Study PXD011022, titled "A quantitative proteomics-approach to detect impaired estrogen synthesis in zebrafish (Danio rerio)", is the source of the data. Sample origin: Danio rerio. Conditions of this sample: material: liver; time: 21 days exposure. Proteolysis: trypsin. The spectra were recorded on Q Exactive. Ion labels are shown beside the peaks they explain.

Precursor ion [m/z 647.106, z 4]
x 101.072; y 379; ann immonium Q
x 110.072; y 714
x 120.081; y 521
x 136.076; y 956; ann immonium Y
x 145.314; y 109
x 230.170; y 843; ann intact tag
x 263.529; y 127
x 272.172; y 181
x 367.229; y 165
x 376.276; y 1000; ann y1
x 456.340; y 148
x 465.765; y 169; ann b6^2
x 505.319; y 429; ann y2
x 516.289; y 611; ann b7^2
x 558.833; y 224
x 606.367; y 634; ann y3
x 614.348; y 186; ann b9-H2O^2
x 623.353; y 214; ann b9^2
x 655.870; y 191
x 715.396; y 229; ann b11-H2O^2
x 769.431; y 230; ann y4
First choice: [TMT6plex]-RSESLQTITTTLAGQYTEK[TMT6plex]
Certainty: fairly high, 90%
PTMs: a TMT 6/10/11-plex tag on the N-terminus and a TMT 6/10/11-plex tag on K19 | Theoretical neutral mass: 2584.4114 Da | Share of listed intensity explained: 71% | Bonds covered: 7 of 18 | Neutral mass: 2584.395 Da | Stretches of unproven order: R1-Q6, I8-T9, T10-Q15